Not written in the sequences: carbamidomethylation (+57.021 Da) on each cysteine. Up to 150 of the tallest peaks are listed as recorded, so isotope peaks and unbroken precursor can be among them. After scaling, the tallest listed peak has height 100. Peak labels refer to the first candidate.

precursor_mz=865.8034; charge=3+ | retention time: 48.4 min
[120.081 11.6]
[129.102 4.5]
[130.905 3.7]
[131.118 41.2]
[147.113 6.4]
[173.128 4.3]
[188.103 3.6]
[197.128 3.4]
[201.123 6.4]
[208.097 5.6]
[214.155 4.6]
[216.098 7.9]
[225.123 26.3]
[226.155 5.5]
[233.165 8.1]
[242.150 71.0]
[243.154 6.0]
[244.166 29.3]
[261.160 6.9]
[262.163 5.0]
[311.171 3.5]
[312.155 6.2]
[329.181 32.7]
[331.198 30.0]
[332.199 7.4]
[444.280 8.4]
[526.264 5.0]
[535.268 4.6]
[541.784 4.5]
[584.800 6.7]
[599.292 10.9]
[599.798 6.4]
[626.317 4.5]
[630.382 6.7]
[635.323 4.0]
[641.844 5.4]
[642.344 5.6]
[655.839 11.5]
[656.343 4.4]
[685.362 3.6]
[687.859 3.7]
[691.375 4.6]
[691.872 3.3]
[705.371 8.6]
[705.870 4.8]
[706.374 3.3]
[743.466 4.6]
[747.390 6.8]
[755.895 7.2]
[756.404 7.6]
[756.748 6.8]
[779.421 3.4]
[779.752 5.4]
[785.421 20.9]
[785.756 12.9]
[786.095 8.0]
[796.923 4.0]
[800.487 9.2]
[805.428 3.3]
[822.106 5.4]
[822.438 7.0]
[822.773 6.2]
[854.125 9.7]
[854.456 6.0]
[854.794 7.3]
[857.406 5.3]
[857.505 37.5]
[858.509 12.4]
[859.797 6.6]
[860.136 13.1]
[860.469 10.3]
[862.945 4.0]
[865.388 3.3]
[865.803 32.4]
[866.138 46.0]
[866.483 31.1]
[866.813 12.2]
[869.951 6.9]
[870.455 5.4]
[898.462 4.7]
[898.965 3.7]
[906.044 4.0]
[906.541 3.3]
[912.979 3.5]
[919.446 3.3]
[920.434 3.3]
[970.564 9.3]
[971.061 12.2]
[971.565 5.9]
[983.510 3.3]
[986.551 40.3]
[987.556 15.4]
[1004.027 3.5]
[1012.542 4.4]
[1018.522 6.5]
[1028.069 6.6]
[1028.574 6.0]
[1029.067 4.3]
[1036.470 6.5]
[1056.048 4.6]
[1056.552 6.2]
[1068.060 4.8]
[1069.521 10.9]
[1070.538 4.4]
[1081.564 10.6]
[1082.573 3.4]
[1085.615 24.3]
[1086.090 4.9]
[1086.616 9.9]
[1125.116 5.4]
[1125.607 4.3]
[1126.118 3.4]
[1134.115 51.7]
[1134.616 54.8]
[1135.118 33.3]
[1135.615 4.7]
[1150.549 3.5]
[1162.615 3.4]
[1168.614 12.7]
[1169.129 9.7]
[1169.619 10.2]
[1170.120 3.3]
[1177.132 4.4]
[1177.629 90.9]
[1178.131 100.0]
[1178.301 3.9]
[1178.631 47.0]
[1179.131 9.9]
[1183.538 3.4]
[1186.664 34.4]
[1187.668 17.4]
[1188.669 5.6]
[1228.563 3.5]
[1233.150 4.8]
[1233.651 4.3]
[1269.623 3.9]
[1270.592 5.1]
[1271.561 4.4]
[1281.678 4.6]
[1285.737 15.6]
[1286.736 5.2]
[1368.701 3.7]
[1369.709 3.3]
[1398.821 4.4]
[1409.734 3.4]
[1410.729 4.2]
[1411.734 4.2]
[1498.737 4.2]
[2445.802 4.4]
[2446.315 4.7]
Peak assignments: {"147.113": "y1+", "244.166": "y2+", "331.198": "y3+", "444.280": "y4+", "630.382": "y6+", "743.466": "y7+", "800.487": "y8+", "857.505": "y9+", "986.551": "y10+", "1085.615": "y11+", "1186.664": "y12+", "1285.737": "y13+", "1398.821": "y14+", "906.044": "y17++", "970.564": "y18++", "1028.069": "y19++", "1134.115": "y21++", "1177.629": "y22++", "785.421": "y22+++", "242.150": "b2+", "329.181": "b3+", "1069.521": "b9+", "535.268": "b9++", "599.292": "b10++", "655.839": "b11++", "1409.734": "b12+", "705.371": "b12++", "755.895": "b13++", "805.428": "b14++", "869.951": "b15++", "898.462": "b16++", "983.510": "b18++", "129.102": "y1-H2O+", "226.155": "y2-H2O+", "1125.116": "y21-H2O++", "1168.614": "y22-H2O++", "1233.150": "y23-NH3++", "225.123": "b2-NH3+", "311.171": "b3-H2O+", "312.155": "b3-NH3+", "526.264": "b9-H2O++", "747.390": "b13-NH3++", "796.923": "b14-NH3++", "1018.522": "b19-NH3++", "1068.060": "b20-NH3++", "214.155": "a2+", "859.797": "p-H2O+++", "860.136": "p-NH3+++", "865.803": "p+++", "173.128": "int VT-CO", "188.103": "int QS-CO", "201.123": "int VT", "216.098": "int QS", "243.154": "b2+ isotope", "332.199": "y3+ isotope", "599.798": "b10++ isotope", "656.343": "b11++ isotope", "705.870": "b12++ isotope", "706.374": "b12++ 2nd isotope", "785.756": "y22+++ isotope", "786.095": "y22+++ 2nd isotope", "858.509": "y9+ isotope", "860.469": "p-NH3+++ isotope", "866.138": "p+++ isotope", "870.455": "b15++ isotope", "898.965": "b16++ isotope", "906.541": "y17++ isotope", "971.061": "y18++ isotope", "971.565": "y18++ 2nd isotope", "987.556": "y10+ isotope", "1028.574": "y19++ isotope", "1029.067": "y19++ 2nd isotope", "1086.616": "y11+ isotope", "1134.616": "y21++ isotope", "1135.118": "y21++ 2nd isotope", "1135.615": "y21++ 3rd isotope", "1178.131": "y22++ isotope", "1178.631": "y22++ 2nd isotope", "1179.131": "y22++ 3rd isotope", "1187.668": "y12+ isotope", "1188.669": "y12+ 2nd isotope", "1233.651": "y23-NH3++ isotope", "1286.736": "y13+ isotope", "1410.729": "b12+ isotope", "1411.734": "b12+ 2nd isotope"}
Match: LQSPDDERKQIVTVEGGLSVISPK, 99%
Molecular formula: C112H191N31O39
Theoretical neutral mass: 2594.3915 Da
Explained intensity: 76%
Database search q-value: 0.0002
Protein: Glycinin G4 (GY4, P02858)
Protein's organism: Glycine max
Neutral mass: 2594.388 Da

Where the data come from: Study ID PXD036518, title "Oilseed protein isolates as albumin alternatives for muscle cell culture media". Sample conditions: organism: Glycine max; material: soybean protein isolate; extract: alkaline extraction, acid precipitation, soluble at pH 7.2, ultrafiltration 3 kDa. Protease: trypsin. Instrument and fragmentation method: Orbitrap Exploris 480, HCD.